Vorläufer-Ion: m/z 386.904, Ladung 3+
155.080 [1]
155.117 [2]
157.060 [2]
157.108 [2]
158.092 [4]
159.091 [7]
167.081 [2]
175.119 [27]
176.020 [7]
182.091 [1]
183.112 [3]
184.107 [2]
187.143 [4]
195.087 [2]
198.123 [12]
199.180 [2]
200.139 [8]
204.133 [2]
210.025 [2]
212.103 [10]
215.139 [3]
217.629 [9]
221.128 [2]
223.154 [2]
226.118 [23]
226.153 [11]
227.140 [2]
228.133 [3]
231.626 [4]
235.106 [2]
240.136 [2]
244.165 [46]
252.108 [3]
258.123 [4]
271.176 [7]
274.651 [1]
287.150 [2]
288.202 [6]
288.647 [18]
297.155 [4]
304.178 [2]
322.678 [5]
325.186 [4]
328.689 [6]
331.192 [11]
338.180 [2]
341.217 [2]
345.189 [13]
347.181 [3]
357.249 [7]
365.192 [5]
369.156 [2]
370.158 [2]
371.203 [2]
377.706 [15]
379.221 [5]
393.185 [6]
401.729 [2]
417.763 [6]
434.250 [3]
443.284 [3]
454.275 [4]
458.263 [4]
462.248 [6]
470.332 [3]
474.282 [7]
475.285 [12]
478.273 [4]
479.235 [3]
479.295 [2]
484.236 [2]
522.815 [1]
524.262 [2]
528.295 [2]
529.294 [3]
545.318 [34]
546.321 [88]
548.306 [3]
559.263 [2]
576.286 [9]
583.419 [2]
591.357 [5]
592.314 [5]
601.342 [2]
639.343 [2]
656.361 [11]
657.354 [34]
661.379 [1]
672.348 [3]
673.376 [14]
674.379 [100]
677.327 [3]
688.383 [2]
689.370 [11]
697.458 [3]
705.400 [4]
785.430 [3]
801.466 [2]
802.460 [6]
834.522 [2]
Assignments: 244.17 y2 +PK, 357.25 y3 +L, 470.33 y4 +L, 583.42 y5 +L, 697.46 y6 +N, 834.52 y7 +H, 417.76 y7 2+, 212.10 b2 +PN, 325.19 b3 +I, 462.25 b4 +H, 231.63 b4 2+, 576.29 b5 +N, 288.65 b5 2+, 689.37 b6 +L, 345.19 b6 2+, 802.46 b7 +L, 401.73 b7 2+, 226.15 y2-H2O, 227.14 y2-NH3, 522.82 y9-NH3 2+, 559.26 b5-NH3, 672.35 b6-NH3, 785.43 b7-NH3, 184.11 a2, 434.25 a4, 661.38 a6, 341.22 internal NLL, 365.19 internal NIH, 478.27 internal IHNL, 479.24 internal NIHN
Best hit: PNIHNLLLPK
Reliability: very high, 99%
Calculated mass: 1157.6921 Da | Explained intensity: 26% | Bond coverage: 7 of 9 | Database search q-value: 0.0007 | Precursor neutral mass: 1157.690 Da | Termini: one end was not made by the enzyme

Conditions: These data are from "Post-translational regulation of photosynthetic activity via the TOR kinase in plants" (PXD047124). The sample comes from Nicotiana benthamiana. The sample: material: leaf; treatment: vehicle (DMSO). Peptides were produced with trypsin as the protease. Acquisition: HCD on Q Exactive.